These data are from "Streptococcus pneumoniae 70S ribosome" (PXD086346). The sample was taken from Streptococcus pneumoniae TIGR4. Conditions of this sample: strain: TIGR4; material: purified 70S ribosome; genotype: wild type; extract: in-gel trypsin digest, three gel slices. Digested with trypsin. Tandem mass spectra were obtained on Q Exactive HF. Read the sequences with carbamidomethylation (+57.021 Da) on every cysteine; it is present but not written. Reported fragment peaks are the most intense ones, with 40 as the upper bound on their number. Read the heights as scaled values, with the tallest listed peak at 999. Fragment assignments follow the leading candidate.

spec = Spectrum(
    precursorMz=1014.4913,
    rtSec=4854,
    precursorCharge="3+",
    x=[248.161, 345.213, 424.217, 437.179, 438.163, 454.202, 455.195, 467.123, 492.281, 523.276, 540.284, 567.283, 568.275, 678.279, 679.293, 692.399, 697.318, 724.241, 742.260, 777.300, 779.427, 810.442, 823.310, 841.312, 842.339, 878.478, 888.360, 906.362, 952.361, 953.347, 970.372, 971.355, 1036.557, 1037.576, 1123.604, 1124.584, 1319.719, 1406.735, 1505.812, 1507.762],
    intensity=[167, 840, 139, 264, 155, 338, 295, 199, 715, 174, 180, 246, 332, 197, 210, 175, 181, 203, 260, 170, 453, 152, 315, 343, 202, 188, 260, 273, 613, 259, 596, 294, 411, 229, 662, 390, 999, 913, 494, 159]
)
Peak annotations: {"248.161": "y2", "345.213": "y3", "492.281": "y4", "692.399": "y6", "779.427": "y7", "1036.557": "y10", "1123.604": "y11", "1319.719": "y13", "1406.735": "y14", "1505.812": "y15", "467.123": "b4", "742.260": "b7", "841.312": "b8", "970.372": "b9", "724.241": "b7-H2O", "823.310": "b8-H2O", "906.362": "b9-CH4SO", "952.361": "b9-H2O", "454.202": "PANGN internal"}
Proposed peptide: M[+15.9949]M[+15.9949]GDGFAVEPANGNIVSPVSGTVSSIFPTK, highly likely, 90%
Elemental formula: C132H209N33O45S2; Calculated mass: 3040.4522 Da; Intensity explained: 66%; Cleavages seen: 14 of 29; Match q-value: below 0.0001; Protein: PTS system glucose-specific EIICBA component (exp5, P35595); Neutral mass: 3040.452 Da